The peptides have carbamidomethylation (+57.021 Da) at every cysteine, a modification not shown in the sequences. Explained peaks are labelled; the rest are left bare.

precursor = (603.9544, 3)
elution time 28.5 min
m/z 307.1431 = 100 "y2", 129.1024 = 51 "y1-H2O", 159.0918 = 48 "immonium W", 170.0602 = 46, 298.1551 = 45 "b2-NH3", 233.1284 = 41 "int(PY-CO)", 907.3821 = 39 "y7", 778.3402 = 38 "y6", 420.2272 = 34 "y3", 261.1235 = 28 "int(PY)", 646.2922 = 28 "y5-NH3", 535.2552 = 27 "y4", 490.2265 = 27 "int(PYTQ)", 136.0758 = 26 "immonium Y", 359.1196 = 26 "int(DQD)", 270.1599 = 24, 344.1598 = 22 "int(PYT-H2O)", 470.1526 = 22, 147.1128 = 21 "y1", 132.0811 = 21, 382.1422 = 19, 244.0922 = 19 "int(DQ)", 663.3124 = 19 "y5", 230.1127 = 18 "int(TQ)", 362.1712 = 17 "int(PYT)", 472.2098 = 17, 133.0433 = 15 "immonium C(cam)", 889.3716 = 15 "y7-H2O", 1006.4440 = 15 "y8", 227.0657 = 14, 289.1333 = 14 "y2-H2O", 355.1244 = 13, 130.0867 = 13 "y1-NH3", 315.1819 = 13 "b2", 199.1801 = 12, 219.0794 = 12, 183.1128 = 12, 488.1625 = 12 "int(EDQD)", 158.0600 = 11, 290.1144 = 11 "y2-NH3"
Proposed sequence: WKPYTQVEDQDLCK, firm
Monoisotopic mass: 1808.8403 Da
Error: +0.6 ppm
Bond coverage: 9 of 13
Measured neutral mass: 1808.841 Da
Stretches of unproven order: W1-K2, P3-Q6

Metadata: The sample: run type: standard. Peptide fragmentation: HCD. Material: synthetic peptides.